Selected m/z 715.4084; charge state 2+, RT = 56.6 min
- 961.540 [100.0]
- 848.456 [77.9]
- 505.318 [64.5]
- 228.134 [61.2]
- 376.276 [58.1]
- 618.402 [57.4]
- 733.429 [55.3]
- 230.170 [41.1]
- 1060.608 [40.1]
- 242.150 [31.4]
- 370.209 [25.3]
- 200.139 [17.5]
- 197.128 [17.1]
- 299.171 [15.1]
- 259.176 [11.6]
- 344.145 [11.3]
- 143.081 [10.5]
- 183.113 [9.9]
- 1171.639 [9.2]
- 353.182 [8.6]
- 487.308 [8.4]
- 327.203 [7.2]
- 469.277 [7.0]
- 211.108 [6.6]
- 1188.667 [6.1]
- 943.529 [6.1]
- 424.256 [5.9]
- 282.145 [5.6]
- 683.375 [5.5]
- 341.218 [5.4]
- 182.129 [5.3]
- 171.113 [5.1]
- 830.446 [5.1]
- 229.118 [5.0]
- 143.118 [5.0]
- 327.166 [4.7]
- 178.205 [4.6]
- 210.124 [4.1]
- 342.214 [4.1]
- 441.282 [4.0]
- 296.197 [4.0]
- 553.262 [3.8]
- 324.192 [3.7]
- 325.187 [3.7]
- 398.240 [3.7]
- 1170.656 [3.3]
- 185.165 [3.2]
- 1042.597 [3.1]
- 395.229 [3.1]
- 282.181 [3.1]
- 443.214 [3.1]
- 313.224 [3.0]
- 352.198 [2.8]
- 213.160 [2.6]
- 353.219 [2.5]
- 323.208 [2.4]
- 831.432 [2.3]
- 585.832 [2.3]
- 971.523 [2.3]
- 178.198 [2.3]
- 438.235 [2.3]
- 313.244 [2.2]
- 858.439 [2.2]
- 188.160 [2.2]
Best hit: AAVQVLDDIEK(tmt)
Posterior probability: 99%
Runners-up: n/a
Chemical formula: C60[13C]4H109N14[15N]O21; Mass error: -0.3 ppm; Bond coverage: 9 of 10; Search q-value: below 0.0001; Protein's organism: Mus musculus; Order not fixed by the main ion series: none
Marked peaks:
mz,ion
376.276,y1
505.318,y2
618.402,y3
733.429,y4
848.456,y5
961.540,y6
1060.608,y7
1188.667,y8
143.081,b2
242.150,b3
370.209,b4
469.277,b5
487.308,y2-H2O
830.446,y5-H2O
831.432,y5-NH3
943.529,y6-H2O
1042.597,y7-H2O
1170.656,y8-H2O
1171.639,y8-NH3
585.832,y8-H2O++
352.198,b4-H2O
353.182,b4-NH3
342.214,a4
441.282,a5
143.118,internal AV-CO
171.113,internal AV
185.165,internal VL-CO
200.139,internal VQ-CO
213.160,internal VL
228.134,internal VQ
229.118,internal LD
299.171,internal AVQ
327.203,internal VQV
341.218,internal QVL
344.145,internal LDD
398.240,internal AVQV
443.214,internal VLDD
230.170,whole tag

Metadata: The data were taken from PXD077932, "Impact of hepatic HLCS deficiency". Source organism: Mus musculus. Conditions of this sample: run type: fraction series; material: liver; genotype: Hlcs floxed; time: 24 h fasted; tmt mix: eGFP-injected control and iCre-injected Hlcs liver knockout; fraction: 12. The peptides result from digestion with trypsin. Peptides were fragmented with HCD and the spectra were recorded on Orbitrap Fusion Lumos.